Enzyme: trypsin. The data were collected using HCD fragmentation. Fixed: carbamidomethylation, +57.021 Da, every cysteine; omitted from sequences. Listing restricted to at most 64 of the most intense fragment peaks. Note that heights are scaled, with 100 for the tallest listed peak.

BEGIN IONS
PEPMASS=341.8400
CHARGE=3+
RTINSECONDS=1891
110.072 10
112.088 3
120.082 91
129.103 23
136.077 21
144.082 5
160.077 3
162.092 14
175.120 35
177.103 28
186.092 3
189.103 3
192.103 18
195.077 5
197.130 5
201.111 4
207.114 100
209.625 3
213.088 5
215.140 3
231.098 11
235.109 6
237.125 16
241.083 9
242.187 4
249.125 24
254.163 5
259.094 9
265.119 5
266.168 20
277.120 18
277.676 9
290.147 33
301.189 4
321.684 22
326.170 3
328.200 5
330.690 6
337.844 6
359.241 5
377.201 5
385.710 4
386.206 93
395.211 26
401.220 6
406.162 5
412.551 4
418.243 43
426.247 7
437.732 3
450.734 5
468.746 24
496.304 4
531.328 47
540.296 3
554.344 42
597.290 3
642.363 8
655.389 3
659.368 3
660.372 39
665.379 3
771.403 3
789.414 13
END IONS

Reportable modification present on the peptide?
Yes, record deamidation on Q3.

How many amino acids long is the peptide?
8 residues long.

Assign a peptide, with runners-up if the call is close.
SFQ[Deamidated]ELKDR (confidence 0.90)

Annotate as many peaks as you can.
175.12 = y1 | 290.15 = y2 | 418.24 = y3 | 209.63 = y3++ | 531.33 = y4 | 266.17 = y4++ | 660.37 = y5 | 330.69 = y5++ | 789.41 = y6 | 395.21 = y6++ | 468.75 = y7++ | 235.11 = b2 | 401.22 = y3-NH3 | 201.11 = y3-NH3++ | 642.36 = y5-H2O | 321.68 = y5-H2O++ | 771.40 = y6-H2O | 386.21 = y6-H2O++ | 207.11 = a2 | 231.10 = Q[Deamidated]E-CO internal | 241.08 = Q[Deamidated]E-H2O internal | 242.19 = LK internal | 249.13 = FQ[Deamidated]-CO internal | 259.09 = Q[Deamidated]E internal | 277.12 = FQ[Deamidated] internal | 406.16 = FQ[Deamidated]E internal | 112.09 = immonium R-NH3 | 120.08 = immonium F

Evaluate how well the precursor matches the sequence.
The deviation from the calculated m/z of 341.8417 is -5.0 ppm.